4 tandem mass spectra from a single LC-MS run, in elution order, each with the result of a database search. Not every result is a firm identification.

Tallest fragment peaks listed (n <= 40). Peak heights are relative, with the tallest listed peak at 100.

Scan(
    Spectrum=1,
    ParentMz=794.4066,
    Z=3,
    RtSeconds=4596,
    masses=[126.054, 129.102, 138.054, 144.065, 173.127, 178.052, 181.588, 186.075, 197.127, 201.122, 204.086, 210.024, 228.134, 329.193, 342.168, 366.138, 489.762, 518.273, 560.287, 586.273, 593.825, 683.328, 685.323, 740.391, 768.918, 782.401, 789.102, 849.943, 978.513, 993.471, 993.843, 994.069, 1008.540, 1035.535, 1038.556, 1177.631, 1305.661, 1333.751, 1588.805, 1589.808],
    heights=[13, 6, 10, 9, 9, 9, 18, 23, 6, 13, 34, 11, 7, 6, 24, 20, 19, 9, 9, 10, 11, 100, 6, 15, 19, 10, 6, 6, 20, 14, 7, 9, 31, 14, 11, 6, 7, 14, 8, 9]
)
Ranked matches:
1. TVVQPSVGAAAGPVVPPC(cam)PGR, carrying O-linked sugar of composition HexNAc1Hex1 (+365.132 Da) at an undetermined site 0.90
Peaks accounted for:
329.193	y3+
586.273	y5+
683.328	y6+
342.168	y6++
782.401	y7+
978.513	y9+
489.762	y9++
1035.535	y10+
518.273	y10++
1177.631	y12+
1305.661	y14+
1588.805	y17+
201.122	b2+
1038.556	b12+
1333.751	b15+
849.943	y18-H2O++
173.127	a2+
138.054	HexNAc fragment
144.065	HexNAc fragment
186.075	HexNAc-H2O
204.086	HexNAc
366.138	HexHexNAc
740.391	Y1+++
1008.540	Y0++
197.127	internal PV
228.134	internal VQ
1589.808	y17+ 13C

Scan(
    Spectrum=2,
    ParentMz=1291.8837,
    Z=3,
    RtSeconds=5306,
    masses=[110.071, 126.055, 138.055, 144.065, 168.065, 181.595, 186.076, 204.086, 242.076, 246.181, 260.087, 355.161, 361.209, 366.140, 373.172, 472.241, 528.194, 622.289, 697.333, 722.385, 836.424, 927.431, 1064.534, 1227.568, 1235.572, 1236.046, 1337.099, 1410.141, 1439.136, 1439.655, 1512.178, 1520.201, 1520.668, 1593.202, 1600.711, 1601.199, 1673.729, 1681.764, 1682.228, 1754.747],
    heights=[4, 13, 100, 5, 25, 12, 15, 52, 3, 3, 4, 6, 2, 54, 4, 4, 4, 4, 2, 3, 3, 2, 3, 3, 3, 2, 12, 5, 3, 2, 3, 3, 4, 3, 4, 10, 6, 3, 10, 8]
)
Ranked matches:
1. DGSIVIHNLDYSDN(HexNAc3Hex4Fuc1)GTFTC(cam)DVK 0.90
Bonds covered: 11 of 21
Protein match: Myelin protein P0 (MPZ, P25189)
Peaks accounted for:
246.181	y2+
361.209	y3+
622.289	y5+
927.431	y8+
260.087	b3+
373.172	b4+
472.241	b5+
722.385	b7+
836.424	b8+
1064.534	b10+
1600.711	b15+
242.076	b3-H2O+
355.161	b4-H2O+
138.055	HexNAc fragment
144.065	HexNAc fragment
168.065	HexNAc-2H2O
186.076	HexNAc-H2O
204.086	HexNAc
366.140	HexHexNAc
528.194	Hex2HexNAc
1235.572	Y0++
1337.099	Y1++
1410.141	Y1+Fuc++
110.071	imm H

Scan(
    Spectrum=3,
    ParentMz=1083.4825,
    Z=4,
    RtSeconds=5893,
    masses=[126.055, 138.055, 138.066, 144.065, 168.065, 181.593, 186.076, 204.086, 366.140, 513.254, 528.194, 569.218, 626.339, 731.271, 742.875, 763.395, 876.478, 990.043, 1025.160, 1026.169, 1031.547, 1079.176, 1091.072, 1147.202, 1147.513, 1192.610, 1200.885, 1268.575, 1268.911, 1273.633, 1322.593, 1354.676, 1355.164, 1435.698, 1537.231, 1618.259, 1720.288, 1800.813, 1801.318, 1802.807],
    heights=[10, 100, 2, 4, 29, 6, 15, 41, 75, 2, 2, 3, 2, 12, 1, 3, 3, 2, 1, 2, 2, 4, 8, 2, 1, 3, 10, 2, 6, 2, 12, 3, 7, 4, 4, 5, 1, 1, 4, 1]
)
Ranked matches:
1. NSFN(HexNAc6Hex7)ISNLLVLHLSHNR 0.90
Bonds covered: 4 of 16
Protein match: Prolargin (PRELP, P51888)
Peaks accounted for:
513.254	y4+
626.339	y5+
763.395	y6+
876.478	y7+
138.055	HexNAc fragment
144.065	HexNAc fragment
168.065	HexNAc-2H2O
186.076	HexNAc-H2O
204.086	HexNAc
366.140	HexHexNAc
528.194	Hex2HexNAc
1091.072	Y1++
1192.610	Y2++
1273.633	Y3++
1354.676	Y4++
1435.698	Y5++

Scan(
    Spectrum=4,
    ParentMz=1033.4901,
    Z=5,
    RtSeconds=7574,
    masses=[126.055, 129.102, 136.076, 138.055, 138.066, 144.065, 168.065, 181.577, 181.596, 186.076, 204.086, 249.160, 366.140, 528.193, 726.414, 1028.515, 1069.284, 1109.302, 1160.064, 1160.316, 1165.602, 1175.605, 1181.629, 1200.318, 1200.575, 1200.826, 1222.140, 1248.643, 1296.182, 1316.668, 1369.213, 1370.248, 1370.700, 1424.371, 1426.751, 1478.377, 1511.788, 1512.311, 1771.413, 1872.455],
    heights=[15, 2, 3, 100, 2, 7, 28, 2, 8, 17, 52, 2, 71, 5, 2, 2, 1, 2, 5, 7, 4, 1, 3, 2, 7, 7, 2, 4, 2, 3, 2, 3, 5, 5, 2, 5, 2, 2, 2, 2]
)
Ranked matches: no reliable match

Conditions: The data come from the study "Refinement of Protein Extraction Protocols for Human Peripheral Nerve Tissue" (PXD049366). Sample origin: Homo sapiens. Conditions of this sample: material: sural nerve tissue, fresh frozen; extract: RIPA buffer then 8 M urea, Bullet Blender; dose: 600 µg tissue. Protein cleavage by trypsin. The instrument was Orbitrap Eclipse, and the fragmentation method was HCD.